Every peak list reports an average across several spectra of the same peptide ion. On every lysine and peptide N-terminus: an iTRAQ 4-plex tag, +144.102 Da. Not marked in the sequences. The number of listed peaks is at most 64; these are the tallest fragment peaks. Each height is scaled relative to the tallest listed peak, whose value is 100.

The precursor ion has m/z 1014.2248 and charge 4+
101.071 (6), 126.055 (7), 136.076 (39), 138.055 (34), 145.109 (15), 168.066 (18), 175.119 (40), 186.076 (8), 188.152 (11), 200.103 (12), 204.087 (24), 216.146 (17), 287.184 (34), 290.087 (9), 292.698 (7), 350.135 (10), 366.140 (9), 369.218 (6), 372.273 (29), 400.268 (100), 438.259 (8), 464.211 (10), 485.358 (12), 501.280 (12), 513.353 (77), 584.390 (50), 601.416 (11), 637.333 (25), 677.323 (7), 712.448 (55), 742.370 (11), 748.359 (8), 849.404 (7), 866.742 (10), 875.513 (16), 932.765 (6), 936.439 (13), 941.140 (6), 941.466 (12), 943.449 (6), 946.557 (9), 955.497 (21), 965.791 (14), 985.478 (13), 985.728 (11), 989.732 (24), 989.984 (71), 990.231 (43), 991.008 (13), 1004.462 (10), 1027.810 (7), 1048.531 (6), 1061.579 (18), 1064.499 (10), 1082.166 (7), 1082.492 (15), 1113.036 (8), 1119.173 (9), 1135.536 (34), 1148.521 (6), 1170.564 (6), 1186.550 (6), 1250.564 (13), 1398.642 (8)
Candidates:
- AALLAQYADVT[Phospho]DEEDEADKKDDAGASTANVSSDR, probability 0.99
Modifications: phosphorylation on T11
Chemical formula: C156[13C]9H266N44[15N]3O69P
Calculated mass: 4052.8701 Da
Share of listed intensity explained: 74%
Residues the ladder does not order: V10-D12, A17-D18, K19-D21, G24-A25, N29-V30, S31-D33
What each peak is: b3 at 400.268, b4 at 513.353, precursor-H3PO4++++ iso1 at 989.984, b6 at 712.448, b5 at 584.390, precursor-H3PO4++++ iso2 at 990.231, y1 at 175.119, imm. Y at 136.076, b2 at 287.184, y12 at 1135.536, a3 at 372.273, y16+++ at 637.333, precursor-H3PO4++++ at 989.732, y16++ at 955.497, b9 at 1061.579, b1 at 216.146, b7 at 875.513, intact tag at 145.109, y13 at 1250.564, y9 at 936.439, a4 at 485.358, internal-AQ at 200.103, y19+++ at 742.370, a1 at 188.152, y11 at 1064.499, y4 at 464.211, y22+++ at 866.742, internal-YAD at 350.135, b8 at 946.557, y24-H3PO4++ at 1398.642, y7 at 748.359, y6 at 677.323, y8 at 849.404, y18++ at 1048.531, imm. Q at 101.071, y20++ at 1170.564

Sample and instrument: Species: Mus musculus. Fragmentation was done with HCD.